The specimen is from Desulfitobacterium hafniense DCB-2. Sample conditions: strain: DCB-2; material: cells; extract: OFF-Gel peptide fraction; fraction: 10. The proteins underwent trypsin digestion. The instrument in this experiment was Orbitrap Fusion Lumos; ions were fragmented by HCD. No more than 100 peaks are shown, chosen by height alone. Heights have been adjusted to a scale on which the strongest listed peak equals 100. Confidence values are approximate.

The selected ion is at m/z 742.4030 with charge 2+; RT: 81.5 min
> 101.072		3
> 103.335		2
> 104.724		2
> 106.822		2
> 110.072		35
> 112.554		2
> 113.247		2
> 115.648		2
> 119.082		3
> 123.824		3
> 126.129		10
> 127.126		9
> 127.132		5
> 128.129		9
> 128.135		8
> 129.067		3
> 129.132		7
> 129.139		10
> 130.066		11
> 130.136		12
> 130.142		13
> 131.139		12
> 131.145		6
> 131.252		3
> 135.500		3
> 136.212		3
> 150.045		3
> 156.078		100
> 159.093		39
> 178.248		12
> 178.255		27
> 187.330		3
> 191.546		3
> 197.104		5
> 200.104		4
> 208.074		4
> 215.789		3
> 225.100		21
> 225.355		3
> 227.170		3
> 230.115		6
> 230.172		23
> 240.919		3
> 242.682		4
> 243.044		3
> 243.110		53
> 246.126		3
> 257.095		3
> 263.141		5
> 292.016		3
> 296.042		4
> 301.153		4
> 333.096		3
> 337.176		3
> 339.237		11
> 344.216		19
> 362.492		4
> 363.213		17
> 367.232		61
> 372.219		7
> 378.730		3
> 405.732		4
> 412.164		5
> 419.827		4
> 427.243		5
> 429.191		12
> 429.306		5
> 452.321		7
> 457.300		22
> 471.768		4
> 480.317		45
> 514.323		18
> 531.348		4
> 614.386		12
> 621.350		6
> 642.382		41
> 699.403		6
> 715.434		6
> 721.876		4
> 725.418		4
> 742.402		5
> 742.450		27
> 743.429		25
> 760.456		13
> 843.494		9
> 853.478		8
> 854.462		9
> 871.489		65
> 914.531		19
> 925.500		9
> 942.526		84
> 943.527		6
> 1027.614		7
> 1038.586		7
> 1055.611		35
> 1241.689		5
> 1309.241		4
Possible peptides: {"[TMT6plex]-NLGQTQAIWSH": "secure"}
Mods: a TMT 6/10/11-plex tag on the N-terminus; Monoisotopic mass: 1482.7782 Da; Precursor error: +8.9 ppm; Share of listed intensity explained: 66%; Cleavages seen: 9 of 10; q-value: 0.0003; Protein: DUF4367 domain-containing protein (Dhaf_3810, B8FRR6); Organism: Desulfitobacterium hafniense; Measured neutral mass: 1482.791 Da; Cleavage: one end was not made by the enzyme
Peak assignments: 101.072 imm. Q, 110.072 imm. H, 126.129 reporter, 127.126 reporter, 127.132 reporter, 128.129 reporter, 128.135 reporter, 129.132 reporter, 129.139 reporter, 130.136 reporter, 130.142 reporter, 131.139 reporter, 131.145 reporter, 156.078 y1, 159.093 imm. W, 200.104 int. QA, 225.100 y2-H2O, 230.115 int. QT, 230.172 cleaved tag, 243.110 y2, 301.153 int. TQA, 344.216 b1, 429.191 y3, 429.306 a2, 457.300 b2, 514.323 b3, 614.386 a4, 642.382 b4, 725.418 b5-H2O, 742.402 precursor^2+, 843.494 a6, 853.478 b6-H2O, 854.462 b6-NH3, 871.489 b6, 914.531 a7, 925.500 b7-NH3, 942.526 b7, 943.527 b7 isotope, 1027.614 a8, 1038.586 b8-NH3, 1055.611 b8, 1241.689 b9